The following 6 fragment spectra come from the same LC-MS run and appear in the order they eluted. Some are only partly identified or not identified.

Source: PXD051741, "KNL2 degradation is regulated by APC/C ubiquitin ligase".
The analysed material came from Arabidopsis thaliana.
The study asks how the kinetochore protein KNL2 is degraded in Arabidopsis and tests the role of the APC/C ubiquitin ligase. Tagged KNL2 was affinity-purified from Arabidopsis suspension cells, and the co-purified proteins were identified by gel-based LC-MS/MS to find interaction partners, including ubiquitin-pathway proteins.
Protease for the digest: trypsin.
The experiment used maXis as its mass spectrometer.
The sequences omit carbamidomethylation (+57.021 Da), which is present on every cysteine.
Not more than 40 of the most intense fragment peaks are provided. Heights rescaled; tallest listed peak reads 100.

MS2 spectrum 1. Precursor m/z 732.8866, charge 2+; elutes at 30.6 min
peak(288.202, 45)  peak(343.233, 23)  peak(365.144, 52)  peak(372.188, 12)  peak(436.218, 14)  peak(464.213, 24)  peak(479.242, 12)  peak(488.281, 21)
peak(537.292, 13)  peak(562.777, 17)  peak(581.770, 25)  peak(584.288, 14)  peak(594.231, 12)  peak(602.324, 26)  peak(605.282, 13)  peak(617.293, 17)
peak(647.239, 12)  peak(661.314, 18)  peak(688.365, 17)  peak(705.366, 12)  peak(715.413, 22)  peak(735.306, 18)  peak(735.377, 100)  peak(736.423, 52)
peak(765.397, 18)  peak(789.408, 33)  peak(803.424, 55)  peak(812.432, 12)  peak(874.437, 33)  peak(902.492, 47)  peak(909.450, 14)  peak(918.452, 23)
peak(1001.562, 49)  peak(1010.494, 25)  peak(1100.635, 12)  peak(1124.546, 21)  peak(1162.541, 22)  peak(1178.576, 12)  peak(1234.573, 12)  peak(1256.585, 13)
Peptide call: SNYVVLKEEDIR - near certain, 99%
Explained intensity: 30%
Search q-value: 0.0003
Protein: Probable E3 ubiquitin-protein ligase ARI5 (ARI5, Q8L829)
Protein positions: 53-64
Organism: Arabidopsis thaliana
Observed mass: 1463.759 Da
Stretches of unproven order: S1-Y3, E8-D10, I11-R12
Peaks accounted for:
m/z 288.20: y2+
m/z 365.14: b3+
m/z 436.22: a4+
m/z 464.21: b4+
m/z 661.31: y5+
m/z 789.41: y6+
m/z 902.49: y7+
m/z 1001.56: y8+
m/z 1100.64: y9+

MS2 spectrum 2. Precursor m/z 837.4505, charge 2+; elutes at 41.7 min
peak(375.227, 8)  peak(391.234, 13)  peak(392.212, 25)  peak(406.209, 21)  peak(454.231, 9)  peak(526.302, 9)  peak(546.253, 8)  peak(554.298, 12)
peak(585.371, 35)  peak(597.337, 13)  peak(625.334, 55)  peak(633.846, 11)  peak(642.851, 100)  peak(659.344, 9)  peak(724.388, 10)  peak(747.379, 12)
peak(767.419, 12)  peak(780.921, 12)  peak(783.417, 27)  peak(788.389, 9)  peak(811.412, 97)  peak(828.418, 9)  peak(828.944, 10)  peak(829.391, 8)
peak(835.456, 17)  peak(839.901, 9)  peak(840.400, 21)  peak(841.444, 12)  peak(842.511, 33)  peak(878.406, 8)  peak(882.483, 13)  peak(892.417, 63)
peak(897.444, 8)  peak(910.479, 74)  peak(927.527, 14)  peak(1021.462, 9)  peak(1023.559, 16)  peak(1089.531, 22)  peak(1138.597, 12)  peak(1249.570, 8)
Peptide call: NPELGHVLNDPSILR - toss-up, 60%
Observed mass: 1672.886 Da
Peaks accounted for:
m/z 454.23: b4+
m/z 585.37: y5+
m/z 747.38: b7+
m/z 828.94: precursor-NH3++
m/z 927.53: y8+
m/z 1089.53: b10+

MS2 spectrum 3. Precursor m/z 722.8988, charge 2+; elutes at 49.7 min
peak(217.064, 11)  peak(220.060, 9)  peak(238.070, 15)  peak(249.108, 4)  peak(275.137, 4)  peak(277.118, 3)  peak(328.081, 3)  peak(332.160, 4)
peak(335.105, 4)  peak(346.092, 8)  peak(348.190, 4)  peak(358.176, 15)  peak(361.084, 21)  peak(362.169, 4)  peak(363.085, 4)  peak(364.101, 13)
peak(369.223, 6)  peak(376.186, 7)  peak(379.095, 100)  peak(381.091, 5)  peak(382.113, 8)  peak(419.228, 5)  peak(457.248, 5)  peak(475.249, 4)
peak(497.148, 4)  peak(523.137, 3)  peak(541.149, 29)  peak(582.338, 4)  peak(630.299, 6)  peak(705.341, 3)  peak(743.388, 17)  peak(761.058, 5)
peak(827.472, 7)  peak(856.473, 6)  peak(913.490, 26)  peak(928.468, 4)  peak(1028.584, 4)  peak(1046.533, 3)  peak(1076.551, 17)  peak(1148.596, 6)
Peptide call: LAIAYGIICTPPR - near certain, 99%
Explained intensity: 22%
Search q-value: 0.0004
Observed mass: 1443.783 Da
Stretches of unproven order: L1-A4, C9-T10, P11-R13
Peaks accounted for:
m/z 348.19: internal IAY
m/z 369.22: y3+
m/z 419.23: internal AIAY
m/z 457.25: y8++
m/z 630.30: y5+
m/z 743.39: y6+
m/z 856.47: y7+
m/z 913.49: y8+
m/z 1076.55: y9+

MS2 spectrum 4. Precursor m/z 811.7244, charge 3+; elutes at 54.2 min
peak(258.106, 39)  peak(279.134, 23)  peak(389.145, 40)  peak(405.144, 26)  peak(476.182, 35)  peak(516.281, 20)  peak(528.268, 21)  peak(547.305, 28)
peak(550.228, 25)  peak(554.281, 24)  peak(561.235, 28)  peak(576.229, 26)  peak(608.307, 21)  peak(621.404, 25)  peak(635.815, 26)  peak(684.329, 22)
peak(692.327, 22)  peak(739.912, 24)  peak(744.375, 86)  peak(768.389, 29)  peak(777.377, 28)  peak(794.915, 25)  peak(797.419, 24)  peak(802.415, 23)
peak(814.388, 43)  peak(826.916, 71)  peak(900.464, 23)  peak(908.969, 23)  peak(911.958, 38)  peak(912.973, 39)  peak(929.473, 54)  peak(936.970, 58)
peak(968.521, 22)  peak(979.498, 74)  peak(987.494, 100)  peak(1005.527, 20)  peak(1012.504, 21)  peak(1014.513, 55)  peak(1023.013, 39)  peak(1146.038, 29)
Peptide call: AADM(+15.99)ATGFTNALAGLHVNDMIQR - toss-up, 60% or AADMATGFTNALAGLHVNDM(+15.99)IQR - long shot, 30%
Positional isomers that this scan does not fully resolve.
Observed mass: 2432.151 Da
Peaks accounted for (best match):
m/z 258.11: b3+
m/z 405.14: b4+
m/z 476.18: b5+
m/z 547.31: y4+
m/z 554.28: y9-H2O++
m/z 826.92: y15++
m/z 900.46: y16++
m/z 979.50: y18++
m/z 1012.50: y8+
m/z 1146.04: y21++

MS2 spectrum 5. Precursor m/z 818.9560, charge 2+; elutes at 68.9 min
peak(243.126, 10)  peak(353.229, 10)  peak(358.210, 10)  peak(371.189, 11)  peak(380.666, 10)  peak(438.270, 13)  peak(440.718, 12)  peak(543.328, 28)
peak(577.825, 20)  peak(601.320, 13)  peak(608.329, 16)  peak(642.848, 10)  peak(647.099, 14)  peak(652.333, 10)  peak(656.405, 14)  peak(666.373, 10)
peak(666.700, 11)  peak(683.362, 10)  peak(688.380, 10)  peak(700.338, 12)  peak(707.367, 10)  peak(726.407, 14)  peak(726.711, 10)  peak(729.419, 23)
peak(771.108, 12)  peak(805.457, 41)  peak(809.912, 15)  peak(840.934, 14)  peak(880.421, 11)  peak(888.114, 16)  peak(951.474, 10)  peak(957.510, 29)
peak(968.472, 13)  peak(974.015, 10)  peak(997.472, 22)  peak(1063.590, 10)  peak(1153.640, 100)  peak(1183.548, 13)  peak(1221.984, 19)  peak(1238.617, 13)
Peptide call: SVSPIPVWDIPIWK - very likely, 90%
Explained intensity: 28%
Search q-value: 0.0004
Observed mass: 1635.897 Da
Stretches of unproven order: S1-P4, P6-V7, W8-D9, P11-K14
Peaks accounted for:
m/z 371.19: b4+
m/z 543.33: y4+
m/z 656.41: y5+
m/z 957.51: y7+
m/z 1153.64: y9+

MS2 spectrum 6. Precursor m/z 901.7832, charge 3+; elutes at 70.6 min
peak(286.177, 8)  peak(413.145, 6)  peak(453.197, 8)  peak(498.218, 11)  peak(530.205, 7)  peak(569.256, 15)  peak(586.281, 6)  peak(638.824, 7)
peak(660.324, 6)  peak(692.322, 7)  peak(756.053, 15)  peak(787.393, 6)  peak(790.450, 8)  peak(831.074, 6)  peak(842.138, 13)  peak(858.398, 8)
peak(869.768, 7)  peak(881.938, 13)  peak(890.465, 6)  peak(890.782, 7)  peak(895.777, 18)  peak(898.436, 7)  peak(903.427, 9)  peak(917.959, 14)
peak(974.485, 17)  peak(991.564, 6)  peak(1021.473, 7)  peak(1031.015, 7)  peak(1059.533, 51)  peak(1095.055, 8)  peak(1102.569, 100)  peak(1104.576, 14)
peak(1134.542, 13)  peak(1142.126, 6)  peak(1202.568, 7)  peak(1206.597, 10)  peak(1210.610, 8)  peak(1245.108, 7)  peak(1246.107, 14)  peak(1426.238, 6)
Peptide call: TLADNAGLNAMEIIAALYTGHGSGNTK - very likely, 90%
Explained intensity: 39%
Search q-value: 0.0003
Protein: T-complex protein 1 subunit theta (CCT8, Q94K05)
Protein positions: 454-480
Organism: Arabidopsis thaliana
Observed mass: 2702.328 Da
Stretches of unproven order: T1-L2, D4-N5, N9-A10, M11-I14, T19-K27
Peaks accounted for:
m/z 286.18: b3+
m/z 498.22: b5-NH3+
m/z 569.26: b6-NH3+
m/z 586.28: b6+
m/z 638.82: y13++
m/z 858.40: y9+
m/z 881.94: y17++
m/z 895.78: precursor-H2O+++
m/z 974.49: y19++
m/z 1021.47: y10+
m/z 1031.02: y20++
m/z 1059.53: y21++
m/z 1095.06: y22++
m/z 1134.54: y11+
m/z 1245.11: y25++